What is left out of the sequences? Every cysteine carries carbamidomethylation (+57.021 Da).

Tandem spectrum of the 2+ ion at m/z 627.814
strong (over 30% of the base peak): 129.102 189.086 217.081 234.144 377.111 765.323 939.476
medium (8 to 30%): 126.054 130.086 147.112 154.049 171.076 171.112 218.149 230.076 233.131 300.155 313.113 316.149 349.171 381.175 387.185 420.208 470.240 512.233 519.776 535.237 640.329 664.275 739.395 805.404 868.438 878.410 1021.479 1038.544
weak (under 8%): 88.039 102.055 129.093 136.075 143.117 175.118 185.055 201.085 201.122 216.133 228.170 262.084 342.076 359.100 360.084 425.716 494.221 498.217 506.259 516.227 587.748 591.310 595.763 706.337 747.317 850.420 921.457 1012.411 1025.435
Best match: SEVAEVKYDSK - 0.99
Modified residues: none; Elemental formula: C54H87N13O21; Share of listed intensity explained: 65%; Backbone bonds with an ion: 9 of 10; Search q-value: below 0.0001; From protein: CRYAB (MEDL_63267, A0A8S3VBZ7); Protein positions: 87-97; Taxon: Mytilus edulis; Measured neutral mass: 1253.613 Da; Order not shown by the fragments: S1-E2
Interpreted peaks: 88.04 (immonium D), 102.06 (immonium E), 129.10 (y1-H2O), 130.09 (y1-NH3), 136.08 (immonium Y), 143.12 (internal VA-CO), 147.11 (y1), 171.11 (internal VA), 189.09 (a2), 201.09 (internal AE), 216.13 (y2-H2O), 217.08 (b2), 228.17 (internal VK), 234.14 (y2), 300.16 (internal EVA), 316.15 (b3), 349.17 (y3), 387.19 (b4), 425.72 (y7-H2O++), 470.24 (y8++), 494.22 (y4-H2O), 498.22 (b5-H2O), 506.26 (internal VKYD), 512.23 (y4), 516.23 (b5), 519.78 (y9++), 640.33 (y5), 739.40 (y6), 850.42 (y7-H2O), 868.44 (y7), 921.46 (y8-H2O), 939.48 (y8), 1021.48 (b9), 1038.54 (y9)
Probably mixed in: DNM[Oxidation]ITEDSDAK, charge 2, m/z 627.76; its peaks: 218.15 (y2), 230.08 (b2), 377.11 (b3), 420.21 (y4), 535.24 (y5), 664.28 (y6), 765.32 (y7), 878.41 (y8), 1025.44 (y9)

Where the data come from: The sample under study is from Mytilus edulis. Sample conditions: material: digestive gland mitochondria; extract: phosphoprotein enrichment; treatment: normoxic control. For digestion, trypsin was used. Note that the instrument was Q Exactive.